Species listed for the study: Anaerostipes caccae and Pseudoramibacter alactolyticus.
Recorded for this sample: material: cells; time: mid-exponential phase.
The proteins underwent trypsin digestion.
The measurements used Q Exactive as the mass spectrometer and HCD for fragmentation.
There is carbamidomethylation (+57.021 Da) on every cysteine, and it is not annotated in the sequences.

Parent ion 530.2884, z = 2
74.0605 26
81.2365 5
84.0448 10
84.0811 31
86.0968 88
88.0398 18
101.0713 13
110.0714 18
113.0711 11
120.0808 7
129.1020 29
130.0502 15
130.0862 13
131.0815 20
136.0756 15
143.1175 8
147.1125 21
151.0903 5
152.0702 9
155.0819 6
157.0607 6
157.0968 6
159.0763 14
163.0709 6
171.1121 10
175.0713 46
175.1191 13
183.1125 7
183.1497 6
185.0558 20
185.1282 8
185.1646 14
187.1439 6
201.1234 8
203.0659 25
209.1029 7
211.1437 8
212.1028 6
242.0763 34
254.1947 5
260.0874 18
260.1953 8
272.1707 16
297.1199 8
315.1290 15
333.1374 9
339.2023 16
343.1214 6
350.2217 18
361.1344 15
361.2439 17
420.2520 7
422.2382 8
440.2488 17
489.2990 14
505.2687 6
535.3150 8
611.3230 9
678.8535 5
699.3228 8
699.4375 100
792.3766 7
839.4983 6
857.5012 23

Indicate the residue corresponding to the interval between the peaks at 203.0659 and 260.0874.
Observed difference: 57.0215. Matching residue: glycine (G). Residue mass: 57.0215.

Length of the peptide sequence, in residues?
Residue count: 10.

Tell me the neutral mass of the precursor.
1058.562 Da = 2 × (m/z − 1.00728).

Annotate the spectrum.
147.1125 -> y1, 260.1953 -> y2, 361.2439 -> y3, 489.2990 -> y4, 699.4375 -> y6, 350.2217 -> y6²⁺, 857.5012 -> y8, 203.0659 -> b2, 260.0874 -> b3, 361.1344 -> b4, 699.3228 -> b7, 129.1020 -> y1-H2O, 130.0862 -> y1-NH3, 839.4983 -> y8-H2O, 420.2520 -> y8-H2O²⁺, 185.0558 -> b2-H2O, 242.0763 -> b3-H2O, 343.1214 -> b4-H2O, 88.0398 -> a1, 175.0713 -> a2, 333.1374 -> a4, 131.0815 -> int(GT-CO), 159.0763 -> int(GT), 183.1497 -> int(PL-CO), 211.1437 -> int(PL), 339.2023 -> int(PLQ), 440.2488 -> int(TPLQ), 74.0605 -> immonium T, 84.0448 -> immonium Q-NH3, 84.0811 -> immonium K-NH3, 86.0968 -> immonium L/I, 101.0713 -> immonium Q

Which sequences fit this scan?
DSGTPLQTLK
How sure: secure, 99%

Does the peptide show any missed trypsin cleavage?
None present.

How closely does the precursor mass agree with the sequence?
Theoretical m/z = 530.2877, thus error = +1.4 ppm.